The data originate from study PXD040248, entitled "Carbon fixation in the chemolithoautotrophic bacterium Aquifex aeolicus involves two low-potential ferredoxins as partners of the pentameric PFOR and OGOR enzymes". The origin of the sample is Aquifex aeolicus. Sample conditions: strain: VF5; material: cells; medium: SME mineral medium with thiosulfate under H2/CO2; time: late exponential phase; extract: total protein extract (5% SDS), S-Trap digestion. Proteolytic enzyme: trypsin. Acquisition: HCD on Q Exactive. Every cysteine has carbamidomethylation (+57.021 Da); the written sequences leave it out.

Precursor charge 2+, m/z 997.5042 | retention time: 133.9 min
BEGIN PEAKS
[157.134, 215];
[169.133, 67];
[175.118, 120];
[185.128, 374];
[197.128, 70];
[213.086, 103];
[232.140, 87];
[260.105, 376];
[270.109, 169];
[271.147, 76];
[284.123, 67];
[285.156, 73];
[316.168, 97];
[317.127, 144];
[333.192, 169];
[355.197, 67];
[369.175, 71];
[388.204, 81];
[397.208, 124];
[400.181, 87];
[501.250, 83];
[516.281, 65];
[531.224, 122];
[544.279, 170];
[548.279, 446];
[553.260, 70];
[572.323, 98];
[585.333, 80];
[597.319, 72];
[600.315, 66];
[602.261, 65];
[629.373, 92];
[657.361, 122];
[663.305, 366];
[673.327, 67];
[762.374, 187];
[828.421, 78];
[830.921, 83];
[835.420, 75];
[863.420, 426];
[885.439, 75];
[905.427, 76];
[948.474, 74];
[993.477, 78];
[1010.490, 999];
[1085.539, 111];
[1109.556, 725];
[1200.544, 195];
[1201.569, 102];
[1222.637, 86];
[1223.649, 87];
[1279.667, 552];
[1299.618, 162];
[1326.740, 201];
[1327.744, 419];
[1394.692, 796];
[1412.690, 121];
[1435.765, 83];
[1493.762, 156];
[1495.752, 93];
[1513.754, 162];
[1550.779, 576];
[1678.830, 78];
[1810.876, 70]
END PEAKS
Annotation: y(1) +R (175.118), y(2) +G (232.140), y(3) +T (333.192), y(5) +SQ (548.279), y(6) +D (663.305), y(7) +V (762.374), y(8) +T (863.420), y(9) +F (1010.490), y(10) +V (1109.556), y(11) +L (1222.637), y(12) +G (1279.667), y(13) +D (1394.692), y(14) +V (1493.762), y(15) +G (1550.779), y(16) +Q (1678.830), b(2) +AI (185.128), b(3) +M (316.168), b(5) +QG (501.250), b(6) +V (600.315), b(9) +DGL (885.439), y(16)-H2O++ (830.921), a(2) (157.134), a(6) (572.323), int(MQ) (260.105), int(QGV) (285.156), int(MQG) (317.127), int(QGVD) (400.181), y(11) iso1 (1223.649)
Candidate peptides:
1. AIMQGVDGLVFTVDSQTGR: 99%
Mods: none
Theoretical neutral mass: 1992.9939 Da
Bond coverage: 16 of 18
Source protein: Gliding motility protein MglA (mglA2, O67684)